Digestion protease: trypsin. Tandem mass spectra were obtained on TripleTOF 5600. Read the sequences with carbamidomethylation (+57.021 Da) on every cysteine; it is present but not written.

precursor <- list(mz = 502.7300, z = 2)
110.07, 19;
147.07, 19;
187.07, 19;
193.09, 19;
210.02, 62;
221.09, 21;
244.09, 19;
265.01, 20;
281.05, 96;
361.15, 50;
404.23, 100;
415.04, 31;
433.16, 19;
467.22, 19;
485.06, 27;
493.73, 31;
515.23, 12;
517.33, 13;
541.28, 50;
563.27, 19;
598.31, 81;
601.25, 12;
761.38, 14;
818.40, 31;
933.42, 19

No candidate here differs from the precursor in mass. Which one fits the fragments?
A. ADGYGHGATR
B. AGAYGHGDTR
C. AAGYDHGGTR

Option A. Matching the b and y ions to the spectrum gives 8 for A, 2 for B and 2 for C.

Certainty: firm
Peak identities:
  187.07 b2
  221.09 internal-GY
  244.09 b3
  404.23 y4
  467.22 y9^2
  493.73 precursor-H2O^2
  541.28 y5
  598.31 y6
  818.40 y8
  933.42 y9